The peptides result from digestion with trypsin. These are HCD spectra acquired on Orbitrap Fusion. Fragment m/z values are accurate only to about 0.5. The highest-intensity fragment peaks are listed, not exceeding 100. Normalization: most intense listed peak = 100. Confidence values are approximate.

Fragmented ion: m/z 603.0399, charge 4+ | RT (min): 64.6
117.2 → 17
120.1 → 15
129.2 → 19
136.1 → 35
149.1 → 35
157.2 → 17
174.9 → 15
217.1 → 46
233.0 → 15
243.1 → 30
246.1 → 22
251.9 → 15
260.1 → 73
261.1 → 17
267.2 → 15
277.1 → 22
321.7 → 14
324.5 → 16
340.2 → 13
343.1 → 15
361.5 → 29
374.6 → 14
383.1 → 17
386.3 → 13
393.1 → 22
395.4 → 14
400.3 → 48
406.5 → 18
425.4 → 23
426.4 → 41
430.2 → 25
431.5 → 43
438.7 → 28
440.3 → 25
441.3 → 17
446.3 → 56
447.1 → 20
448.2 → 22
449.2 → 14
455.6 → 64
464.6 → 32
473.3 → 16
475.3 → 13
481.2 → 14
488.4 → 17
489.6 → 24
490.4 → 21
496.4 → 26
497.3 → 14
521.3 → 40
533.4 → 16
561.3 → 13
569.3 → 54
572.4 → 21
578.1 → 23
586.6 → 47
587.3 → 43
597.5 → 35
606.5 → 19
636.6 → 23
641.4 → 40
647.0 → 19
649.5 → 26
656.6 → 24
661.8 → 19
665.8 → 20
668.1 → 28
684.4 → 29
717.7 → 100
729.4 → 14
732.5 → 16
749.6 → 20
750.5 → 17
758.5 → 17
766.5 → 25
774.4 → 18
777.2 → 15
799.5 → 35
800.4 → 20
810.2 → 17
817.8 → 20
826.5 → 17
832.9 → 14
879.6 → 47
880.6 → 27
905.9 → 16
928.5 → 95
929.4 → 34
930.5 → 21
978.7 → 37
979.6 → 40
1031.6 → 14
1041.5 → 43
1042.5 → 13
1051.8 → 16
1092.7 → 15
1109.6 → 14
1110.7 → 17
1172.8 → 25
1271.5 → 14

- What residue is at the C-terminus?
  Arginine, R.

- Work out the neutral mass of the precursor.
  2408.130 Da, found by subtracting 1.00728 from the m/z and multiplying the difference by 4.

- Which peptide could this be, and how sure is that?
  MQPPFHTVSIVMIEDDEGHAR
Assignment confidence: near certain, 99%

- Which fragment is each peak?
    717.7 y19^3
  928.5 y8
  260.1 b2
  569.3 y5
  400.3 y7^2
  586.6 y10^2
  1041.5 y9
  521.3 y9^2
  978.7 y17^2
  799.5 y7
  929.4 y8 isotope
  684.4 y6
  440.3 y4
  636.6 y11^2
  246.1 y2
  800.4 y7 isotope
  157.2 y1-18
  120.1 imm(F)
  1271.5 y11
  340.2 b3-17
  1042.5 y9 isotope

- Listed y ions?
  y2, y4, y5, y6, y7, y8, y9, y10, y11, y17 and y19.

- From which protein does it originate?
  Response regulator (BK022_04160, A0A1S1PAL1), residues 1 to 21.